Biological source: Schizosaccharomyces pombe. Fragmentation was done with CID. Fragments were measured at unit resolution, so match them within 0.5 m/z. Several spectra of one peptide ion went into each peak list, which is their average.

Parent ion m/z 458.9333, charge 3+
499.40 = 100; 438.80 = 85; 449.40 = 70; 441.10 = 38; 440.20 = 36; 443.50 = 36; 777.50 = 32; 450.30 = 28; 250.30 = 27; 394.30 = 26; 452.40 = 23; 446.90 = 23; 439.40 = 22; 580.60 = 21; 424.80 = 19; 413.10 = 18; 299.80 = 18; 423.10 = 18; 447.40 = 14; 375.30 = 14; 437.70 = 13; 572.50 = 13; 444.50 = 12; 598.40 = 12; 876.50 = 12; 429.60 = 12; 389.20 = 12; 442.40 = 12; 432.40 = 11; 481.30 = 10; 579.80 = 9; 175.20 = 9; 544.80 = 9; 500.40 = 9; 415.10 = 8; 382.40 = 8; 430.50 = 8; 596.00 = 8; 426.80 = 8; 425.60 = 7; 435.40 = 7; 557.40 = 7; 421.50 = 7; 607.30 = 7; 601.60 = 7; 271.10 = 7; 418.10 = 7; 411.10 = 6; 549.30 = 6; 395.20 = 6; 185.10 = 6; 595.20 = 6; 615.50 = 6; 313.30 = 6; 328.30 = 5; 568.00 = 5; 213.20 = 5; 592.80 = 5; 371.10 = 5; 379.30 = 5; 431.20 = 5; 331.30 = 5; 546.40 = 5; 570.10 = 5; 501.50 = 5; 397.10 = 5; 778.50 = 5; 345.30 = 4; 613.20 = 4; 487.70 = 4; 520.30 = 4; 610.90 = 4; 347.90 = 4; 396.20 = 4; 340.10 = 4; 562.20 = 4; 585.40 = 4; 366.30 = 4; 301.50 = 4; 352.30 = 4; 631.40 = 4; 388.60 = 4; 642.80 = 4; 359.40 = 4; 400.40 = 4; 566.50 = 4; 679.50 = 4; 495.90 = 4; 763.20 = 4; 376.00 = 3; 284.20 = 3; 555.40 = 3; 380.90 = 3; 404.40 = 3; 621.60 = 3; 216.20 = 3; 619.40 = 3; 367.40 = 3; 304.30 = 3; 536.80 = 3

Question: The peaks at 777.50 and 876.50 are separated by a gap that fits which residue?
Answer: Measured gap 99.00 versus residue mass 99.07: a match to valine (V).

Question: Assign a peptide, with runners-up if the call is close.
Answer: ALQHDLVVPNIR
Estimated confidence: 0.99

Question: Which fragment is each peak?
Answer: 175.20: y(1) | 185.10: b(2) | 250.30: y(4) 2+ | 299.80: y(5) 2+ | 313.30: b(3) | 389.20: b(7) 2+ | 438.80: b(8) 2+ | 481.30: y(4)-H2O | 499.40: y(4) | 500.40: y(4) iso1 | 598.40: y(5) | 777.50: b(7) | 778.50: b(7) iso1 | 876.50: b(8)

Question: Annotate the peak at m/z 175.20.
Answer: The peak at m/z 175.20 comes from y(1), that is, the last residue (R), charge 1+.

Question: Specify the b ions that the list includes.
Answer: b2, b3, b7 and b8.